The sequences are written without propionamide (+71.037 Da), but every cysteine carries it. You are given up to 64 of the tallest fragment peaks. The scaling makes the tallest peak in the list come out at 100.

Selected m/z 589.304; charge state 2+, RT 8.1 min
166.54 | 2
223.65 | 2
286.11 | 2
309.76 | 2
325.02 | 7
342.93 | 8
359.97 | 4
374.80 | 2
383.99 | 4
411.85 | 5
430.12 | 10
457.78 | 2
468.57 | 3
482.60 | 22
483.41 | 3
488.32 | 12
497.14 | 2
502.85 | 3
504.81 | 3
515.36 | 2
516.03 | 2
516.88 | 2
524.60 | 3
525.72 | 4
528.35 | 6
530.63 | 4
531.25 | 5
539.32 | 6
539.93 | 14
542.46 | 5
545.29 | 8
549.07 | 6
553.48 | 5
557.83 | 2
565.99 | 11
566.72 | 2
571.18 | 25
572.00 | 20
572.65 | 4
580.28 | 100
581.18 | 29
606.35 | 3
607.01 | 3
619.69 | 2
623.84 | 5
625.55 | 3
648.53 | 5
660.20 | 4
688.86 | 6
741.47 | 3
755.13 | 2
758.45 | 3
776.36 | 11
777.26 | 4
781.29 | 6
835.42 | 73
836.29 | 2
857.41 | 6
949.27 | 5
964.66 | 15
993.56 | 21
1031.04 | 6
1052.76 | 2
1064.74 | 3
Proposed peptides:
1) IAGTPSSTGTASK (strong)
Modified residues: none
Elemental formula: C48H84N14O20
Monoisotopic mass: 1176.5986 Da
Share of listed intensity explained: 39%
Bond coverage: 2 of 12
From protein: Bacterioferritin (Defa_09500, A0ABQ0E6V6)
Observed mass: 1176.593 Da
Peak annotations:
325.02 b(4)-H2O
488.32 y(11)-H2O++
580.28 parent-H2O++
835.42 y(9)
836.29 y(9) 13C
993.56 y(11)

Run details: Sampled organism(s): Desulfovibrio falkowii. Experimental condition: strain: G11 (DSM 7057); material: cells; medium: heterotrophic (acetate/H2/CO2/sulphate); time: late exponential phase. Protease used: trypsin. Mass spectrometer: LTQ Orbitrap. Fragmentation method: CID. MS2 resolution: low (0.5 m/z tolerance).